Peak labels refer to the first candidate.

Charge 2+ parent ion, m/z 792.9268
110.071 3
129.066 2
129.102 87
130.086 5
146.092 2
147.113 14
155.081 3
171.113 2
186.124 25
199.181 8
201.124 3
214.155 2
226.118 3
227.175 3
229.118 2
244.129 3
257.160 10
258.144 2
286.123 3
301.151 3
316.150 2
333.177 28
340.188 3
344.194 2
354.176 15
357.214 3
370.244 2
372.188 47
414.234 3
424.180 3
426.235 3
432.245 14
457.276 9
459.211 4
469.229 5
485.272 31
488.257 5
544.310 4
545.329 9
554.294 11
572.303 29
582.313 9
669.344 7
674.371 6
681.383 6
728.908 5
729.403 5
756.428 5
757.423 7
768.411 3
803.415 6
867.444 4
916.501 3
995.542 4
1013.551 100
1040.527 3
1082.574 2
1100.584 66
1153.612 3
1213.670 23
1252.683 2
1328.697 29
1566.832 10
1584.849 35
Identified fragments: [(129.066, "b2"), (129.102, "y1-H2O"), (130.086, "y1-NH3"), (147.113, "y1"), (186.124, "int GK"), (201.124, "int LS"), (229.118, "int DL"), (244.129, "int KD"), (257.160, "b3"), (258.144, "y2-H2O"), (301.151, "int GKD"), (316.150, "y3-NH3"), (333.177, "y3"), (340.188, "int PLE"), (344.194, "a4"), (354.176, "b4-H2O"), (357.214, "int KDL"), (372.188, "b4"), (414.234, "y4-H2O"), (432.245, "y4"), (457.276, "a5"), (469.229, "int PLEE"), (485.272, "b5"), (544.310, "a6"), (545.329, "y5"), (554.294, "b6-H2O"), (572.303, "b6"), (582.313, "int PLEEL"), (674.371, "y6"), (681.383, "int PLEELV"), (803.415, "y7"), (916.501, "y8"), (995.542, "y9-H2O"), (1013.551, "y9"), (1040.527, "b10"), (1082.574, "y10-H2O"), (1100.584, "y10"), (1153.612, "b11"), (1213.670, "y11"), (1252.683, "b12"), (1328.697, "y12"), (1584.849, "parent")]
Potential peptides:
  AGKDLSPLEELVGEK - almost certain
Molecular formula: C69H117N17O25; Theoretical neutral mass: 1583.8407 Da; Precursor error: -1.0 ppm; Cleavages seen: 12 of 14; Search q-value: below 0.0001; Protein: Putative FAD/NAD(P)-binding oxidoreductase (NVIE_007970, A0A060HP89); Measured neutral mass: 1583.839 Da; Order taken from the database: A1-G2, G13-E14

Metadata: Taxonomy: Nitrososphaera viennensis EN76. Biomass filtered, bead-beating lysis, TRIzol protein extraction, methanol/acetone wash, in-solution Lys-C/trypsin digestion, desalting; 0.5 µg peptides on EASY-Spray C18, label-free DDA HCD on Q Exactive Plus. The proteins had been digested by trypsin. Instrument = Q Exactive Plus. Where isotope peaks gave a fragment's charge, it was converted to its singly charged m/z.